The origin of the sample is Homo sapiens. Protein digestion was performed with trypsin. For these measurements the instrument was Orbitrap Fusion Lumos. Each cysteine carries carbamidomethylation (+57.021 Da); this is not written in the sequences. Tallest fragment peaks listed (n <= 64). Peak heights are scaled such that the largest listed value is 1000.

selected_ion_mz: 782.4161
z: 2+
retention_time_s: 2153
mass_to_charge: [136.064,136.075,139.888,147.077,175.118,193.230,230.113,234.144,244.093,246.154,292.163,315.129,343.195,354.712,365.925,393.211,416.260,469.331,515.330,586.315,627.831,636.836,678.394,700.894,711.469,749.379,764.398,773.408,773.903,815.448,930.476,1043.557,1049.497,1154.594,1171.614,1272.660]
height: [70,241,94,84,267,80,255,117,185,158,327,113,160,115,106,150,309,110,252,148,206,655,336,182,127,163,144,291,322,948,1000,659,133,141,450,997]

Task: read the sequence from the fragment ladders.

The precursor ion at m/z 782.4161 carries charge 2+, so its neutral mass is 1562.818 Da.

From a start of water plus a proton (19.018), the y ions read from the C-terminal end:
y1 175.118: +156.100 = R
y2 246.154: +71.036 = A
y4 416.260: +170.106 = maybe A + V, or G + L/I; order not shown
y5 515.330: +99.070 = V
y6 678.394: +163.064 = Y
y7 815.448: +137.054 = H
y8 930.476: +115.028 = D
y9 1043.557: +113.081 = L/I
y10 1171.614: +128.057 = Q
y11 1272.660: +101.046 = T
Subtract the last y ion from the whole peptide (MH+): 291.16 = maybe K + Y; order not shown

b series, reading in from the N-terminus, initial value a proton (1.007):
b2 292.163: +291.156 = maybe K + Y; order not shown
b3 393.211: +101.048 = T
b? 749.379: +356.168 = a gap, not read here
b? 1049.497: +300.118 = maybe H + Y, or N + W; order not shown

These singly charged ions give only part of the sequence: <gap 291.156>TQLDHYV<gap 170.106>AR. Read L as L or I.

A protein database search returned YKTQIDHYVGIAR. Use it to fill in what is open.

291.156 = YK (calculated 291.158)
170.106 = GI (calculated 170.106)
Its calculated mass is 1562.821 Da, and the precursor gives 1562.818.

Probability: 0.99
Assigned peaks: 175.12 is y1 +R; 246.15 is y2 +A; 416.26 is y4 +GI; 515.33 is y5 +V; 678.39 is y6 +Y; 815.45 is y7 +H; 930.48 is y8 +D; 1043.56 is y9 +I; 1171.61 is y10 +Q; 586.32 is y10^2+; 1272.66 is y11 +T; 636.84 is y11^2+; 292.16 is b2 +YK; 393.21 is b3 +T; 749.38 is b6 +QID; 1049.50 is b8 +HY; 1154.59 is y10-17; 627.83 is y11-18^2+; 773.41 is p-18^2+; 773.90 is p-17^2+; 230.11 is internal TQ; 343.20 is internal TQI; 136.08 is imm. Y